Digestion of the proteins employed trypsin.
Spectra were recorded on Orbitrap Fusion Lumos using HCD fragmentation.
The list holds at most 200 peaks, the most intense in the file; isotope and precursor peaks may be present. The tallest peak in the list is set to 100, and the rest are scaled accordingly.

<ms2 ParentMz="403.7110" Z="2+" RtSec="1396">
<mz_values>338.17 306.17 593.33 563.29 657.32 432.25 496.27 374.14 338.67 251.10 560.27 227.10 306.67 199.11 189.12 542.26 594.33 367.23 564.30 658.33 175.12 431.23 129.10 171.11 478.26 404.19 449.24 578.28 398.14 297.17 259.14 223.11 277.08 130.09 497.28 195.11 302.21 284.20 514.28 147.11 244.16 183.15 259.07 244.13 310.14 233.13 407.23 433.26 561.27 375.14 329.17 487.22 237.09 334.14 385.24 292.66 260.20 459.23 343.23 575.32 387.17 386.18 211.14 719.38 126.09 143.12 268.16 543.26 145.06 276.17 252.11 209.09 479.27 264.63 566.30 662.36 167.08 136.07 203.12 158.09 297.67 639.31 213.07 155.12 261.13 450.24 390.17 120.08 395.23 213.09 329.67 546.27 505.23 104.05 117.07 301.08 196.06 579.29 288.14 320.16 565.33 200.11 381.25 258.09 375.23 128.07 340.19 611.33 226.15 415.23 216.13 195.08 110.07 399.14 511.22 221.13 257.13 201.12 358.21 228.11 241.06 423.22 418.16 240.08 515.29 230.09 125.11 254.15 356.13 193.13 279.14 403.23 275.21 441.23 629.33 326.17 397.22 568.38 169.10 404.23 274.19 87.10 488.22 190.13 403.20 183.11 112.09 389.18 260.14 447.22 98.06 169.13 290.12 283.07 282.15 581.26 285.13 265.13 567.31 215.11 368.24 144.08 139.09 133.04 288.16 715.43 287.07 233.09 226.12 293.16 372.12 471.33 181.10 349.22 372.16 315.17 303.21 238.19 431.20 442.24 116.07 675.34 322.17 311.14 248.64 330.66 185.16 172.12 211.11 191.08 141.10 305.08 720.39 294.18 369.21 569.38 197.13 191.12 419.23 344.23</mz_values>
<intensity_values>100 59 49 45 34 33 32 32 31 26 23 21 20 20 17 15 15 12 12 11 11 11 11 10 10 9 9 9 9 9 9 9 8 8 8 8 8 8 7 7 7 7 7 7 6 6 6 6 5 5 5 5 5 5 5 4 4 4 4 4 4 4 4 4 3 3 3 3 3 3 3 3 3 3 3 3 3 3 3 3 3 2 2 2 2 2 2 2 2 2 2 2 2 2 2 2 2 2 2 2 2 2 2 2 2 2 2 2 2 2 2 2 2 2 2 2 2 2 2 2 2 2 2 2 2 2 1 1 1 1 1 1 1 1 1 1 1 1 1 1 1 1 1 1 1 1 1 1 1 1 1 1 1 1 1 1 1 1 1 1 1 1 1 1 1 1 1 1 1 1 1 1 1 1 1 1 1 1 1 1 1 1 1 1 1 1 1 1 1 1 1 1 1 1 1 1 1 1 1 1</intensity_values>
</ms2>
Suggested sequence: SGVMGVTR (confidence 90%)
Modifications: none | Monoisotopic mass: 805.4116 Da | Precursor mass error: -5.2 ppm | Explained intensity: 14% | Bonds covered: 7 of 7 | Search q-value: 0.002 | Residues the ladder does not order: none
Labelled peaks:
* 104.05 = imm(M)
* 112.09 = imm(R-17)
* 117.07 = a_2
* 145.06 = b_2
* 158.09 = y_1-17
* 175.12 = y_1
* 216.13 = a_3
* 226.12 = b_3-18
* 244.13 = b_3
* 259.14 = y_2-17
* 260.14 = y_2-17+i
* 276.17 = y_2
* 358.21 = y_3-17
* 375.23 = y_3
* 415.23 = y_4-17
* 432.25 = y_4
* 433.26 = y_4+i
* 546.27 = y_5-17
* 563.29 = y_5
* 564.30 = y_5+i
* 662.36 = y_6
* 719.38 = y_7
* 720.39 = y_7+i